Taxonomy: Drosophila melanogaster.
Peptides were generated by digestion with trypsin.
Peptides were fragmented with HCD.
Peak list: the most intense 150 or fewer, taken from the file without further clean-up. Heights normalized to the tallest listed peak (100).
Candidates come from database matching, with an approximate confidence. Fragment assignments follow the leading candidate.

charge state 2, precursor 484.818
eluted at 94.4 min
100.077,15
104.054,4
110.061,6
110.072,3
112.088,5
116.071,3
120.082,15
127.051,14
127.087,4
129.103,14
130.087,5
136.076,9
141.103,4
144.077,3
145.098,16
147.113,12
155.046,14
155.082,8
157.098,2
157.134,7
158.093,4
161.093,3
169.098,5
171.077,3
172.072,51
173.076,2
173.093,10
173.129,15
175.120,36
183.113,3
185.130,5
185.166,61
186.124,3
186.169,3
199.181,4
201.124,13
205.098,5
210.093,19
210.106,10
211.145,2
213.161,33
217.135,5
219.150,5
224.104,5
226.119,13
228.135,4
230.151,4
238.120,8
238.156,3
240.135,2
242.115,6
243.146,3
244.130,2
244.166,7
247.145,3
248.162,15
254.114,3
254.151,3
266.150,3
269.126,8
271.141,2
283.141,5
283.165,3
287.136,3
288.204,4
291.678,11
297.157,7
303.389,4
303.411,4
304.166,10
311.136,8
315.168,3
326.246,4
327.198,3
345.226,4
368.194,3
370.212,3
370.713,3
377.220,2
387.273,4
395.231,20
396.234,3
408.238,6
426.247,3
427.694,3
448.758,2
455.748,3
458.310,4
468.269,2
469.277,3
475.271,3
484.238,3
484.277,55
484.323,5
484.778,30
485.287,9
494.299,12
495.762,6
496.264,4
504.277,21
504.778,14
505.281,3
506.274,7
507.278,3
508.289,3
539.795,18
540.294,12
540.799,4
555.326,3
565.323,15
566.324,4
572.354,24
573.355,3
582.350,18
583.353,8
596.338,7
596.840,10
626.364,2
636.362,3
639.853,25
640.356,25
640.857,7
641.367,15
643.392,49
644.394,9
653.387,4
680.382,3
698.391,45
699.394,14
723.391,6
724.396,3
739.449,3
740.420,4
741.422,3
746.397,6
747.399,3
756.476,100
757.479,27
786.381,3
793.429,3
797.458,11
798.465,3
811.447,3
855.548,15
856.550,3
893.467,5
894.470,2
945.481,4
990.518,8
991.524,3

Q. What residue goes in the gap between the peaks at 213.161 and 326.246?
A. The difference is 113.085, which corresponds to leucine or isoleucine (L/I), residue mass 113.084.

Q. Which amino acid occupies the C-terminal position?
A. Arginine [R].

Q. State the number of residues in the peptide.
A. Residue count: 9.

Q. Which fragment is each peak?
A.
| m/z | ion |
|---|---|
| 175.120 | y1 +R |
| 288.204 | y2 +L |
| 387.273 | y3 +V |
| 458.310 | y4 +A |
| 572.354 | y5 +N |
| 643.392 | y6 +A |
| 756.476 | y7 +I |
| 855.548 | y8 +V |
| 213.161 | b2 +IV |
| 326.246 | b3 +I |
| 158.093 | y1-NH3 |
| 555.326 | y5-NH3 |
| 626.364 | y6-NH3 |
| 739.449 | y7-NH3 |
| 494.299 | b5-NH3 |
| 185.166 | a2 |
| 370.212 | internal-IANA |
| 112.088 | imm(R-NH3) |
| 186.169 | a2 M+1 |
| 573.355 | y5 M+1 |
| 644.394 | y6 M+1 |
| 757.479 | y7 M+1 |
| 856.550 | y8 M+1 |

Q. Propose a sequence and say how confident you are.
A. IVIANAVLR
Certainty: confident, 99%
Could also be: none
Probably mixed in: GNVGFVFTK/2 at m/z 484.77, with y1 147.113, b2 172.072, y2 248.162, b3 271.141, y3 395.231, y5 641.367, y6 698.391, y7 797.458